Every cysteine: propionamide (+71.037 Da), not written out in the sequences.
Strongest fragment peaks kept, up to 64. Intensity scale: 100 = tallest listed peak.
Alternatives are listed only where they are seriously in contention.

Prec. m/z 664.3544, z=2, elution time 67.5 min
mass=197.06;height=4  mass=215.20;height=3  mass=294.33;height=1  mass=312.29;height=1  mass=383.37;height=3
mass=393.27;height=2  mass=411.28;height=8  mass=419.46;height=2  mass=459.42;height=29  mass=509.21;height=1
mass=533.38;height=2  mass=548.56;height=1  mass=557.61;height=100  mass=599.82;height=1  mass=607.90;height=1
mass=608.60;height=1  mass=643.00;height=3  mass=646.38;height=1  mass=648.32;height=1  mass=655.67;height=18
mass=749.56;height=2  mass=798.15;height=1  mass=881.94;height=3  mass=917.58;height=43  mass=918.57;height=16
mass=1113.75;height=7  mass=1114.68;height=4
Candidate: LTPVPASENPFR
Chance of being right: 99%
Mass error: +0.8 ppm | Matched intensity: 92% | Backbone bonds with an ion: 3 of 11 | Protein: Guanine nucleotide-binding protein G(I)/G(S)/G(O) subunit gamma-2 (GNG2, P59768) | Taxon: Homo sapiens | Measured neutral mass: 1326.694 Da
Peak labels:
- b2-18, 197.06
- b2, 215.20
- b3-18, 294.33
- a4, 383.37
- b4, 411.28
- y8(2+), 459.42
- y4, 533.38
- y10(2+), 557.61
- prec-18(2+), 655.67
- y8, 917.58
- y8 iso1, 918.57
- y10, 1113.75
- y10 iso1, 1114.68

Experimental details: Species of origin: Homo sapiens. The sample: material: neurons. Peptides were generated by digestion with trypsin. Peptides were fragmented with CID and the spectra were recorded on LTQ Orbitrap Velos. Expect fragment mass errors of up to 0.5 m/z.